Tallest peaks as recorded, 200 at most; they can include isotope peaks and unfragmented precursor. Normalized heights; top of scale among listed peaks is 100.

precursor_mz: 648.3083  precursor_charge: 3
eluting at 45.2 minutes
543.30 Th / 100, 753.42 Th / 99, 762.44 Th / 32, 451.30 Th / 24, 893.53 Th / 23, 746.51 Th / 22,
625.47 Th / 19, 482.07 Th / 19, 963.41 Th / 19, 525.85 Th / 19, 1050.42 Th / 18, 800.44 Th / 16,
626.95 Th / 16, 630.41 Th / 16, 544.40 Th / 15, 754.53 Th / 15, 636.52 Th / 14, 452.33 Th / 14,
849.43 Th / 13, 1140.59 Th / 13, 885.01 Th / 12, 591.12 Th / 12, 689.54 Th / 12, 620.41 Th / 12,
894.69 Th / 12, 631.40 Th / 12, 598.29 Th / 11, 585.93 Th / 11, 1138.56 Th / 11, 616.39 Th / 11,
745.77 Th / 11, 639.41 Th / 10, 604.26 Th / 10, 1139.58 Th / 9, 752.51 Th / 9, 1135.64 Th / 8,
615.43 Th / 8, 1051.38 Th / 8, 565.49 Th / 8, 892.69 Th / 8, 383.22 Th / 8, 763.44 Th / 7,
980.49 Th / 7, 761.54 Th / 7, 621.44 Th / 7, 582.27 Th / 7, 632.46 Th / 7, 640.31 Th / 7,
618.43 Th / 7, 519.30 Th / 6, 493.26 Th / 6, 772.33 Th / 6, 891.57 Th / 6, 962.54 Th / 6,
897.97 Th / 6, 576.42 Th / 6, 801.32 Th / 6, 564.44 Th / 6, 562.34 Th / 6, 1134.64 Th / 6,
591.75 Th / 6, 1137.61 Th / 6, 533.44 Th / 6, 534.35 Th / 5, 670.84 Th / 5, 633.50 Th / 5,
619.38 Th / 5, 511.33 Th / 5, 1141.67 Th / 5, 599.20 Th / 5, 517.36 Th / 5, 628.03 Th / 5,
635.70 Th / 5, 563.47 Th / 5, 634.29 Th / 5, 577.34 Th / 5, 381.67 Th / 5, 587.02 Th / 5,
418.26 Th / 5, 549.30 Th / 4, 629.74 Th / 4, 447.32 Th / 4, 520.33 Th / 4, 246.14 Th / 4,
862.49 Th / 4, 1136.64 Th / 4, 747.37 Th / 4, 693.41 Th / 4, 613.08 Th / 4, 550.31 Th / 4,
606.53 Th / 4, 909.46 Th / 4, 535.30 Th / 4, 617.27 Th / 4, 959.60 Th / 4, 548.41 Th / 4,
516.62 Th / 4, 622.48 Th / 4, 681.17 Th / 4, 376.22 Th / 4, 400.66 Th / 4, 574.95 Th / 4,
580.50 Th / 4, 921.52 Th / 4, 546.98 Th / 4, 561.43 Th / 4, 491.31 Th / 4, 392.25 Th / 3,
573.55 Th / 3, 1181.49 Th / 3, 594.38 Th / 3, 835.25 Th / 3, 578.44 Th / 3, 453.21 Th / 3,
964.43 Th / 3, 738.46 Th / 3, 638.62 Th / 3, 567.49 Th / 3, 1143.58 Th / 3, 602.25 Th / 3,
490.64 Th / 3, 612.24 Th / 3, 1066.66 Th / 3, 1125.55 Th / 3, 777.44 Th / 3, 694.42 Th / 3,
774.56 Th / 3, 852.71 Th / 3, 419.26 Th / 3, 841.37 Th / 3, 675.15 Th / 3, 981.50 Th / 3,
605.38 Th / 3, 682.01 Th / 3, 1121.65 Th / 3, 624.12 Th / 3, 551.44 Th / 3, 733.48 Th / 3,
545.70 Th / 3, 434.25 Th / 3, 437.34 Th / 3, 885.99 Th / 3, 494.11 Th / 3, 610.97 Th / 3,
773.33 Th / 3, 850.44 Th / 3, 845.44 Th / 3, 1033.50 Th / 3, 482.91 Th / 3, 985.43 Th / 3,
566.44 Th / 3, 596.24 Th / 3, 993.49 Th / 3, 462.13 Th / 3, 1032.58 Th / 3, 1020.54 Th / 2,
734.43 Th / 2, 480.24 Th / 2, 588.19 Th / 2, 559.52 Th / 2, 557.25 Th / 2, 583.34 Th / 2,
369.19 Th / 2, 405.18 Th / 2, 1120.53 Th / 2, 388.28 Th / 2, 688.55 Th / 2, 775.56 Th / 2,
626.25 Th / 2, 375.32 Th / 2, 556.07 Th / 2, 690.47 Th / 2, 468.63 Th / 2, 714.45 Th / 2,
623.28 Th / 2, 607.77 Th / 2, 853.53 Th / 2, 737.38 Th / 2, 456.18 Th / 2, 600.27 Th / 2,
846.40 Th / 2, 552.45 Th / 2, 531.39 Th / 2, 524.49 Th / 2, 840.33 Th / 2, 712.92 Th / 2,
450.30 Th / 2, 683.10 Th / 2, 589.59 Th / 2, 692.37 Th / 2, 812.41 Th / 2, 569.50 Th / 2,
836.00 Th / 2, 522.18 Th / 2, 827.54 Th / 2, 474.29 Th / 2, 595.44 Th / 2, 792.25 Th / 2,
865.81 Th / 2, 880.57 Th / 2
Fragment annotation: y2 = 246.14, b1 = 376.22, y3 = 383.22, b2 = 447.32, y7^2 or b7-H2O^2 = 482.07, y8^2 = 525.85, y9^2 = 591.12, b5 = 762.44, b5 isotope = 763.44, y6 = 800.44, y6 isotope = 801.32, b12^2 = 849.43, b13^2 = 885.01, b6 = 893.53, b6 isotope = 894.69, y7 = 963.41, y7 isotope = 964.43, b7 = 980.49, b7 isotope = 981.50, y8 = 1050.42, y8 isotope = 1051.38, b8 = 1143.58, y9 = 1181.49
Best match: (tmtpro)-AASDLMSYC(cam)EQHAR
ID confidence: 0.99
Chemical formula: C74[13C]7H128N22[15N]2O27S2 | Calculated mass: 1941.8998 Da | Cleavages seen: 9 of 13 | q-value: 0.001 | Protein's organism: Homo sapiens | Residues whose order the peaks leave open: S3-L5, C9-Q11

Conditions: The sample was taken from Homo sapiens. Sample details: material: retina (macular punch inferior to fovea); mixed in multiplex: post-mortem interval 12 h and 18 h, 7 donors; fraction: high pH fraction 21% acetonitrile. Protein cleavage by trypsin. For these measurements the instrument was Orbitrap Eclipse and fragmentation was done by CID. Fragment masses are of low resolution, good to about 0.5 m/z.